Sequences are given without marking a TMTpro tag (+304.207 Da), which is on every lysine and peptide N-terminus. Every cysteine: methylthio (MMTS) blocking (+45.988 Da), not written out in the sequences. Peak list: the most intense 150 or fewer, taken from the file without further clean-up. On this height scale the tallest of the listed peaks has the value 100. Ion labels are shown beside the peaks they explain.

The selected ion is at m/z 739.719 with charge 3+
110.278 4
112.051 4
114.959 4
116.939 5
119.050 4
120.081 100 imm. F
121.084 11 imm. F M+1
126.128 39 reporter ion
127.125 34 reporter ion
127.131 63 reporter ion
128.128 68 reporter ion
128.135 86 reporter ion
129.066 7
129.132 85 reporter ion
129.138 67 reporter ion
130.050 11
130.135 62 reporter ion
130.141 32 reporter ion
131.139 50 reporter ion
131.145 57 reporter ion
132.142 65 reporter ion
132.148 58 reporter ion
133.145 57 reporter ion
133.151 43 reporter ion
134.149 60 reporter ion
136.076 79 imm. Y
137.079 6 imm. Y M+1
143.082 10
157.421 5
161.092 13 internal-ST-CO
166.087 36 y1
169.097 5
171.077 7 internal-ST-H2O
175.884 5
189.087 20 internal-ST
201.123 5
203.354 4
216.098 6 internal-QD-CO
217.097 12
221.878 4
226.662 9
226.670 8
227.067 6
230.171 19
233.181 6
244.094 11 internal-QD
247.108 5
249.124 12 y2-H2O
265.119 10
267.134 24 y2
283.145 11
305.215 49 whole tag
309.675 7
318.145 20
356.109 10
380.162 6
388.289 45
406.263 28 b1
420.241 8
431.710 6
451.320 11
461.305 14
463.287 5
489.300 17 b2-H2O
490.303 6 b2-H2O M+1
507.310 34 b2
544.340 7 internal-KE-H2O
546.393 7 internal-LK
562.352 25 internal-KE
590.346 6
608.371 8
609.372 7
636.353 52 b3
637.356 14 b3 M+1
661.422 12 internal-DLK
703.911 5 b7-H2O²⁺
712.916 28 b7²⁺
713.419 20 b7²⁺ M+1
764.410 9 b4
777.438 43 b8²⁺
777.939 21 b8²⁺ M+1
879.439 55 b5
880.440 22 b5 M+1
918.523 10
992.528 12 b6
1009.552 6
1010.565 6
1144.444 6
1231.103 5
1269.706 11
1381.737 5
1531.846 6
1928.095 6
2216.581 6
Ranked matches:
* TTEQDLKEYFSTF: high
PTMs: only the fixed ones
Elemental formula: C89[13C]14H155N17[15N]4O32
Calculated monoisotopic mass: 2216.1498 Da
Intensity explained: 82%
Bonds covered: 10 of 12
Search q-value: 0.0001
From protein: TAR DNA-binding protein 43 (TARDBP, Q13148)
Order not fixed by the main ion series: Y9-S11

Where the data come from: The biological material was derived from Homo sapiens. Sample details: strain: LNCaP; material: nuclear lysate. enzyme=trypsin. Fragmentation was carried out by HCD, with Orbitrap Exploris 480 as the instrument.